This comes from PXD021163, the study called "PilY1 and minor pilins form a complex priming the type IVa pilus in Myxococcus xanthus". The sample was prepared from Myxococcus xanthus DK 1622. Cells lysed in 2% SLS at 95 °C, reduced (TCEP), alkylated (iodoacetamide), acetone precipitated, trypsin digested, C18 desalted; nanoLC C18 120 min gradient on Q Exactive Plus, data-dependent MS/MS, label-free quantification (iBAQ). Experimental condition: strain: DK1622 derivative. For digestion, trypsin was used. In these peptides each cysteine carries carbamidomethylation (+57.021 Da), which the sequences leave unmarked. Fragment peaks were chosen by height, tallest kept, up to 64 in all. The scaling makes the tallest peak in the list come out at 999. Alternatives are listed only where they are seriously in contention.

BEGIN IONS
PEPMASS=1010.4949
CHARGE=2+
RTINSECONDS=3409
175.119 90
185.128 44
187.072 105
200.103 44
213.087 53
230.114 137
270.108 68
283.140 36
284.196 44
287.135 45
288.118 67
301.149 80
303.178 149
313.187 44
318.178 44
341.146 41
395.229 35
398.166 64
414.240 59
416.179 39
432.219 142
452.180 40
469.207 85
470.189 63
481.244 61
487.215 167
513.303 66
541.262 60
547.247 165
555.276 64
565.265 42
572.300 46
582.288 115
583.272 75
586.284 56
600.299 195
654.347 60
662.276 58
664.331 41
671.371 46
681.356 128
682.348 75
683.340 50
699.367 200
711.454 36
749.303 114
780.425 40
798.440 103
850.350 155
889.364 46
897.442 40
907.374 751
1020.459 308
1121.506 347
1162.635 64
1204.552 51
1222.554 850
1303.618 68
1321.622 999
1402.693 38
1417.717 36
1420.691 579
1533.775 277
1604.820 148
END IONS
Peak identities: 175.12 -> y(1); 303.18 -> y(2); 432.22 -> y(3); 547.25 -> y(4); 662.28 -> y(5); 749.30 -> y(6); 850.35 -> y(7); 907.37 -> y(8); 1020.46 -> y(9); 1121.51 -> y(10); 1222.55 -> y(11); 1321.62 -> y(12); 1420.69 -> y(13); 1533.78 -> y(14); 1604.82 -> y(15); 187.07 -> b(2); 288.12 -> b(3); 416.18 -> b(4); 487.22 -> b(5); 600.30 -> b(6); 699.37 -> b(7); 798.44 -> b(8); 889.36 -> y(8)-H2O; 1204.55 -> y(11)-H2O; 1303.62 -> y(12)-H2O; 1402.69 -> y(13)-H2O; 270.11 -> b(3)-H2O; 398.17 -> b(4)-H2O; 469.21 -> b(5)-H2O; 470.19 -> b(5)-NH3; 582.29 -> b(6)-H2O; 583.27 -> b(6)-NH3; 681.36 -> b(7)-H2O; 780.43 -> b(8)-H2O; 572.30 -> a(6); 671.37 -> a(7); 185.13 -> internal-AL; 200.10 -> internal-QA; 230.11 -> internal-TQ; 283.14 -> internal-TQA-H2O; 284.20 -> internal-ALV; 301.15 -> internal-TQA; 313.19 -> internal-QAL
Peptide candidates:
  GETQALVVTTLGTSDDEQR (almost certain, 99%)
PTMs: none | Matched intensity: 87% | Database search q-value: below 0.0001 | Taxon: Myxococcus xanthus